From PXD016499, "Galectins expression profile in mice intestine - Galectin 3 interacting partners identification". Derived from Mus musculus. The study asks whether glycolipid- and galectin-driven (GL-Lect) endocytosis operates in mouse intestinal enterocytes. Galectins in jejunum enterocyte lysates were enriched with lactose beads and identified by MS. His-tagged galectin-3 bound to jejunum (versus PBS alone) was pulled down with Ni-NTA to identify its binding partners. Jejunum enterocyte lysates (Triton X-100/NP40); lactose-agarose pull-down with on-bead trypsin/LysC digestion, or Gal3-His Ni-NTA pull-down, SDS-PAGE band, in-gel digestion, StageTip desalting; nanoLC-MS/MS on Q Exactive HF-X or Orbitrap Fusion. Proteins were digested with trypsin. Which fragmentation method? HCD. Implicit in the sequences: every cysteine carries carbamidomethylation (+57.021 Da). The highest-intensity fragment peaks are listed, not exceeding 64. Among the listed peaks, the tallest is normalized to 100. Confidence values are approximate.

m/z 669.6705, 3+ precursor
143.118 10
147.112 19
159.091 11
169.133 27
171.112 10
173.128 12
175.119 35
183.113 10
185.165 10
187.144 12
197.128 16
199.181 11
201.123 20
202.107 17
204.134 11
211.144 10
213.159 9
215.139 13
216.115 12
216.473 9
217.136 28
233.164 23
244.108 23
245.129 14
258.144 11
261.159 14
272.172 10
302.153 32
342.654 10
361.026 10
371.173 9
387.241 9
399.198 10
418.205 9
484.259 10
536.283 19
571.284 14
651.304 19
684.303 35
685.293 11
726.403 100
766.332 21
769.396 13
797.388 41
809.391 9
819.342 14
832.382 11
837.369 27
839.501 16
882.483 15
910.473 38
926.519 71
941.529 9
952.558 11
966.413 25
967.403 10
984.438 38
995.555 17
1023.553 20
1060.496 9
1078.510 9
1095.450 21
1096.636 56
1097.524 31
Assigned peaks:
mz,ion
797.388,b6
910.473,b7
984.438,y8
684.303,b5
175.119,y1
1097.524,y9
837.369,y7
766.332,y6
1023.553,b8
536.283,y4
651.304,y5
995.555,a8
769.396,a6
272.172,y2
399.198,b6²⁺
342.654,b5²⁺
967.403,y8-NH3
418.205,y3-NH3
Potential peptides:
1. [+42.0106]-RNENQLIIFADDTYPR - 0.70
Neutral mass: 2005.990 Da